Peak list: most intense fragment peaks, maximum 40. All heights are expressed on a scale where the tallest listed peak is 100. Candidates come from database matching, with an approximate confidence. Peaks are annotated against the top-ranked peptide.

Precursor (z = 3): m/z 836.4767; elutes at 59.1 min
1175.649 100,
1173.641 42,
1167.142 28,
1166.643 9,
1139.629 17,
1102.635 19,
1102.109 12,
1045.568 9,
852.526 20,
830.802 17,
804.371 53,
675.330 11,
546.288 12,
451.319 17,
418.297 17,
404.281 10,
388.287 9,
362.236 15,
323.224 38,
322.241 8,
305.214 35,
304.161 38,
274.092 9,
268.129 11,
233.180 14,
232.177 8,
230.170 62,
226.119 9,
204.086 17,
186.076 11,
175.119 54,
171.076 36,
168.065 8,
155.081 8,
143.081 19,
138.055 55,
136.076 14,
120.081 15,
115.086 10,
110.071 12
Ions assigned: 175.119 -> y1 +R, 304.161 -> y2 +E, 546.288 -> y4 +LE, 675.330 -> y5 +E, 804.371 -> y6 +E, 1045.568 -> y11++, 418.297 -> b1 +[+304.2071]-I, 852.526 -> b6++, 1102.635 -> b10++, 830.802 -> precursor-NH3+++, 136.076 -> Imm-Y, 305.214 -> cleaved tag
Candidate: [+304.2071]-IEK[+304.2071]K[+304.2071]YD[+14.0157]EELEER
ID confidence: 0.45
Could also be: [+304.2071]-IE[+14.0157]K[+304.2071]K[+304.2071]YDEELEER (0.45)
Protein match: Transgelin (TAGLN, Q01995)

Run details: Organism(s): Homo sapiens. Protease used: trypsin. Peptides were fragmented with HCD and the spectra were recorded on Orbitrap Exploris 480.